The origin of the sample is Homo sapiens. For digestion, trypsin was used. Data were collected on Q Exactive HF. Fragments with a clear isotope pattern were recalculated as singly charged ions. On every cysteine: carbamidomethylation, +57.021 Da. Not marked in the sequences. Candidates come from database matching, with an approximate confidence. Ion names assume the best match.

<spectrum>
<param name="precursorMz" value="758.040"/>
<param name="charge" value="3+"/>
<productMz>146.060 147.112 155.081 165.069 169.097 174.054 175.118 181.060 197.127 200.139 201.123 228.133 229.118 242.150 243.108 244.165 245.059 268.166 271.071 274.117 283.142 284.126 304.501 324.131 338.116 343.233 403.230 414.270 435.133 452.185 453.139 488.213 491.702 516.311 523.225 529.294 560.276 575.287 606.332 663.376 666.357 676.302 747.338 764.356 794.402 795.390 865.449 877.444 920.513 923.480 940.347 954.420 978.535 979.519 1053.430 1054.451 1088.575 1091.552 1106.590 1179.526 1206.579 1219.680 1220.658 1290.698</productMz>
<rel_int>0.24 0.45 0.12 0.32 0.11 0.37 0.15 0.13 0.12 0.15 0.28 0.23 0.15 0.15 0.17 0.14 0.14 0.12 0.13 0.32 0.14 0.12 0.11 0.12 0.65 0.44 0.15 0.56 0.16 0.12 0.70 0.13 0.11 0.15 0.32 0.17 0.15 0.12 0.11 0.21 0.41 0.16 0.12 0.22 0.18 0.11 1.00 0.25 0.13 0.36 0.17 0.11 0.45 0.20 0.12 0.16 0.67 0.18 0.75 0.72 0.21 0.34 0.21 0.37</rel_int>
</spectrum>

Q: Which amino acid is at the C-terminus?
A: That is lysine (K).

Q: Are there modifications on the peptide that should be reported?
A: Yes, the peptide bears oxidation on M1 and oxidation to kynurenine on W2.

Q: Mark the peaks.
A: y1 147.112 | y3 343.233 | y4 414.270 | y5 529.294 | y6 666.357 | y7 794.402 | y8 865.449 | y9 978.535 | y10 1106.590 | y11 1219.680 | y12 1290.698 | b2 338.116 | b3 453.139 | b9 1053.430 | y10-H2O 1088.575 | b2-CH4SO 274.117 | b3-H2O 435.133 | internal-AP 169.097 | internal-PV 197.127 | internal-LS 201.123 | internal-DL 229.118 | internal-IQ 242.150 | internal-NQ 243.108 | internal-APV 268.166 | internal-DAP 284.126 | internal-HDA 324.131 | internal-AQHD 452.185

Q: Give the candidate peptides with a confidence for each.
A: M[Oxidation]W[Trp->Kynurenin]DLSSNQAIQIAQHDAPVK [0.90]

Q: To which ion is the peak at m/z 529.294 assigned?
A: You are looking at y5 at m/z 529.294, which corresponds to the last 5 residues (DAPVK), charge 1+.